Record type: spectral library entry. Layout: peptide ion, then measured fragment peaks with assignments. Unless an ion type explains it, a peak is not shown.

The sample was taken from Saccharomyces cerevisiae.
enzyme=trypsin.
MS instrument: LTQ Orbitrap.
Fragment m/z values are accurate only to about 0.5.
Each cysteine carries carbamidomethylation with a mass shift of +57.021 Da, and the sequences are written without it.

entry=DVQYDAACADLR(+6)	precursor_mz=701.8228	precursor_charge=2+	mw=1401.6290
m/z,rel_int,label
215.2,53,b2
294.2,351,y2
325.1,29,b3-H2O
343.1,217,b3
409.4,292,y3
480.4,354,y4
506.3,268,b4
594.9,919,y10 2+
621.3,206,b5
640.4,939,y5
641.5,34,y5 M+1
644.6,84,y11 2+
675.2,79,b6-NH3
711.3,310,y6
745.4,95,b7-H2O
763.3,585,b7
782.5,500,y7
897.5,784,y8
906.5,45,b8-NH3
923.4,381,b8
976.4,39,b9-H2O
994.4,354,b9
1042.6,44,y9-H2O
1060.6,1000,y9
1092.5,30,b10-NH3
1109.4,267,b10
1188.6,83,y10
$$$$
P(correct): 0.99

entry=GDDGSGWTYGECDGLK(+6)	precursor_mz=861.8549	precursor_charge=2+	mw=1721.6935
m/z,rel_int,label
323.3,80,y3
598.3,188,y5
599.3,43,y5 M+1
657.2,256,b7-H2O
658.2,40,b7-H2O M+1
675.3,153,b7
718.5,158,y13 2+
727.6,94,y6
758.3,212,b8-H2O
759.4,38,b8-H2O M+1
775.9,145,y14 2+
784.4,744,y7
785.4,165,y7 M+1
852.8,128,parent-H2O 2+
921.3,228,b9-H2O
922.5,69,b9-H2O M+1
939.3,164,b9
940.4,41,b9 M+1
947.3,722,y8
1048.5,1000,y9
1049.5,320,y9 M+1
1234.6,194,y10
1235.5,77,y10 M+1
1291.6,307,y11
1292.6,92,y11 M+1
1400.4,64,b13
1401.4,58,b13 M+1
$$$$
P(correct): 0.99